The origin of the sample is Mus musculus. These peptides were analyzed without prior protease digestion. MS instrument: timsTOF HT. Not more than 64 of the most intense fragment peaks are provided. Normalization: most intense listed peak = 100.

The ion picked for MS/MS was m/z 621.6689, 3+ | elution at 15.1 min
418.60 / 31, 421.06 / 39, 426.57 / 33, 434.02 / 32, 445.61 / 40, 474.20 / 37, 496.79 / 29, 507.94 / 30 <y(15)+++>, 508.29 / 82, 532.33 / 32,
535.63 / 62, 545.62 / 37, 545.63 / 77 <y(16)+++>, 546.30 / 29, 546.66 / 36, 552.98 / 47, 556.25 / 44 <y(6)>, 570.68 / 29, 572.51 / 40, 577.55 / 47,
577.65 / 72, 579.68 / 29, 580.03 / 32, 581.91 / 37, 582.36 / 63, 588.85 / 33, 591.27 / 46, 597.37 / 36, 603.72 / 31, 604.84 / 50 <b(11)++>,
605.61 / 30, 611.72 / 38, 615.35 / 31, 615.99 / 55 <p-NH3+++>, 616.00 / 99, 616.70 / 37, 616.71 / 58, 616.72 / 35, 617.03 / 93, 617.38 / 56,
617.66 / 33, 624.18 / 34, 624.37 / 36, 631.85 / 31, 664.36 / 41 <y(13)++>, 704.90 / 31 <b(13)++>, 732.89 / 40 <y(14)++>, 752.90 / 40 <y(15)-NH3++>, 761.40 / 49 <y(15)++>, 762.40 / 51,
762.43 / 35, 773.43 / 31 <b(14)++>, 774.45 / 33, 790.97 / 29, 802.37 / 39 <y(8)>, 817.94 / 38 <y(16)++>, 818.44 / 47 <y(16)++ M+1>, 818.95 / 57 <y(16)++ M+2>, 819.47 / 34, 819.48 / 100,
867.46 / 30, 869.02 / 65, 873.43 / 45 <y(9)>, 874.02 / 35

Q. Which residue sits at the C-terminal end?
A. Asparagine (N).

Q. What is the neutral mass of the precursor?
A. Taking the proton mass 1.00728 off the m/z and then multiplying by 3 gives 1861.985 Da.

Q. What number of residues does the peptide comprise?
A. Its length is 18 residues.

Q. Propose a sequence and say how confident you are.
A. DLLGHPKTKAFVTHGGAN [very high]